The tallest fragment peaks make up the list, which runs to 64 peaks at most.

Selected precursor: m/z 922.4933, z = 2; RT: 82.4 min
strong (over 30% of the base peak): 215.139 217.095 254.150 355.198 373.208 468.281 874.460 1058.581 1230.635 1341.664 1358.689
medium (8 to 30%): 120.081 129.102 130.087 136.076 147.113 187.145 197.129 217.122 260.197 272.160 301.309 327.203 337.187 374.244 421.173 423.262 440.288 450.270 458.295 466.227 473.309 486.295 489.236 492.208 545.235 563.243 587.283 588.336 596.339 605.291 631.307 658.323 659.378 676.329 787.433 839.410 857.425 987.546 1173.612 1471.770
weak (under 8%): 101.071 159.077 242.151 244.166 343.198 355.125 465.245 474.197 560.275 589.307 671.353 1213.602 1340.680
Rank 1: GTLTLQGDALSQADVNLK
P(correct): 0.99
Elemental formula: C78H134N22O29; Calculated monoisotopic mass: 1842.9687 Da; Matched intensity: 73%; Bonds covered: 16 of 17; Protein: Protein rogdi homolog (Rogdi, Q3TDK6); Order not fixed by the main ion series: G1-T2
Assignments: 147.113 y1; 260.197 y2; 374.244 y3; 473.309 y4; 588.336 y5; 659.378 y6; 787.433 y7; 874.460 y8; 987.546 y9; 1058.581 y10; 1173.612 y11; 1230.635 y12; 1358.689 y13; 1471.770 y14; 159.077 b2; 272.160 b3; 373.208 b4; 486.295 b5; 857.425 b9; 129.102 y1-H2O; 130.087 y1-NH3; 1213.602 y12-NH3; 1340.680 y13-H2O; 1341.664 y13-NH3; 254.150 b3-H2O; 355.198 b4-H2O; 468.281 b5-H2O; 596.339 b6-H2O; 244.166 a3; 458.295 a5; 187.145 int TL-CO; 197.129 int TL-H2O; 215.139 int TL; 242.151 int LQ; 327.203 int VNL; 343.198 int TLQ; 101.071 imm. Q

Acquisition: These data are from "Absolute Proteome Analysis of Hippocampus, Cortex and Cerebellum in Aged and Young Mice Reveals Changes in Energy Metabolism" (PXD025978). This sample is of Mus musculus origin. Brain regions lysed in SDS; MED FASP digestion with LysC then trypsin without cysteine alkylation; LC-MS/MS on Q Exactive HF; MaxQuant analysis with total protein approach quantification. The digesting enzyme was trypsin. The measurements used Q Exactive HF as the mass spectrometer and HCD for fragmentation.